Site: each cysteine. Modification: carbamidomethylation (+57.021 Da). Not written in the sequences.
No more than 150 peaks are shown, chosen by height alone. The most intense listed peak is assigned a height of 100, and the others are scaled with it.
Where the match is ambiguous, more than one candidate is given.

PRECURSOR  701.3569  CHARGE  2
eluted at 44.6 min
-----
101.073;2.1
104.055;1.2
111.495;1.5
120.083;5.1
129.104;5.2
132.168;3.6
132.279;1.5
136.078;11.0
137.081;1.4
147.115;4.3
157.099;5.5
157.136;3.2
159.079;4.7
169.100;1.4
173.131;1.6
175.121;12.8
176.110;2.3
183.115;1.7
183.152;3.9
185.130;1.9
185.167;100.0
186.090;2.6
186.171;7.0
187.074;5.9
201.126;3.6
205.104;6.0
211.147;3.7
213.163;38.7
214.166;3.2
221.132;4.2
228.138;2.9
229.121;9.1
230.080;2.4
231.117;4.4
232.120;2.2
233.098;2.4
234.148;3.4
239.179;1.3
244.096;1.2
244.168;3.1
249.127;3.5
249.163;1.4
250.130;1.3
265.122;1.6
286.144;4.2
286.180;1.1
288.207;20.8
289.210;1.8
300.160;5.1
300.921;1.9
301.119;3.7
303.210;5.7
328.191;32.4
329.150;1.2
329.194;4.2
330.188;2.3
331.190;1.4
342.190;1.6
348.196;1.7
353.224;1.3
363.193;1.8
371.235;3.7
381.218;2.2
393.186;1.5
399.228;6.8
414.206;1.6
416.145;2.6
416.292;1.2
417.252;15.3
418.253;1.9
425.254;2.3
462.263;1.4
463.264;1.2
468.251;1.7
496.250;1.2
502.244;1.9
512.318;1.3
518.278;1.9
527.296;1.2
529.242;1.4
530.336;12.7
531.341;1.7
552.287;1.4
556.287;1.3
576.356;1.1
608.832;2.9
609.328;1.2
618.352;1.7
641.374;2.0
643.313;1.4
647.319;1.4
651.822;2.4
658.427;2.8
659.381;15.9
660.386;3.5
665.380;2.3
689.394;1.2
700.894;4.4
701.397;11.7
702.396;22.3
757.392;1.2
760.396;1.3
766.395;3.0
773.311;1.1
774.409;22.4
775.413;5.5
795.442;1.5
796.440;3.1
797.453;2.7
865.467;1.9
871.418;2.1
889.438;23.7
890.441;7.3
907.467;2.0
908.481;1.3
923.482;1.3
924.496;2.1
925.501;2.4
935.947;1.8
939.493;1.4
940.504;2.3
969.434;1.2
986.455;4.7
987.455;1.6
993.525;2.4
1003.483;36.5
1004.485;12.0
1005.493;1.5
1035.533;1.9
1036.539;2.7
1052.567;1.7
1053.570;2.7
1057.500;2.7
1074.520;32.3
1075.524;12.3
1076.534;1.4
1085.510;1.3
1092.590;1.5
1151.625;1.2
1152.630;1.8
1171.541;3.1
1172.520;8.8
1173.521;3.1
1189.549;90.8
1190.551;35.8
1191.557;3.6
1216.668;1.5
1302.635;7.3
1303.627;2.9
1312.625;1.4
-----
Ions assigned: {"175.121": "y1 +R", "288.207": "y2 +L", "417.252": "y3 +E", "530.336": "y4 +I", "659.381": "y5 +E", "774.409": "y6 +D", "889.438": "y7 +D", "1003.483": "y8 +N", "502.244": "y8^2", "1074.520": "y9 +A", "1189.549": "y10 +D", "1302.635": "y11 +L", "651.822": "y11^2", "213.163": "b2 +VL", "328.191": "b3 +D", "399.228": "b4 +A", "641.374": "y5-H2O", "986.455": "y8-NH3", "1057.500": "y9-NH3", "1171.541": "y10-H2O", "1172.520": "y10-NH3", "643.313": "y11-NH3^2", "381.218": "b4-H2O", "496.250": "b5-NH3", "185.167": "a2", "371.235": "a4", "159.079": "DA-CO internal", "186.090": "AN internal", "187.074": "DA internal", "201.126": "LD-CO internal", "229.121": "LD internal", "230.080": "ND internal", "300.160": "LDA internal", "301.119": "DAN internal", "414.206": "LDAN internal", "416.145": "DAND internal", "186.171": "a2 M+1", "214.166": "b2 M+1", "289.210": "y2 M+1", "329.194": "b3 M+1", "418.253": "y3 M+1", "531.341": "y4 M+1", "660.386": "y5 M+1", "775.413": "y6 M+1", "890.441": "y7 M+1", "987.455": "y8-NH3 M+1", "1004.485": "y8 M+1", "1005.493": "y8 M+2", "1075.524": "y9 M+1", "1076.534": "y9 M+2", "1173.521": "y10-NH3 M+1", "1190.551": "y10 M+1", "1191.557": "y10 M+2", "1303.627": "y11 M+1"}
ID: VLDANDDEIELR
P(correct): 99%
Next best: none found
Formula: C58H96N16O24; Calculated mass: 1400.6783 Da; Mass error: +14.9 ppm; Backbone bonds with an ion: 11 of 11; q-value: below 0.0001; From protein: DNA-directed RNA polymerase subunit beta (rpoB, A0AAW8RC42); Position in protein: 1143-1154; Protein's organism: Carnobacterium divergens; Residues the ladder does not order: none
Likely co-fragmented peptide: TMENDGYEAVQVGYQDKR, charge 3, m/z 701.66; its peaks: b2 233.098, y6 766.395, y7 865.467, y8 993.525, y9 1092.590

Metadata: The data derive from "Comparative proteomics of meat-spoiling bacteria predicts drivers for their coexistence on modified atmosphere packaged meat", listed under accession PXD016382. Sample conditions: material: bacterial cells; medium: meat simulation medium; time: exponential growth phase. Digestion of the proteins employed trypsin. Fragmentation by HCD; spectra measured on Q Exactive HF-X.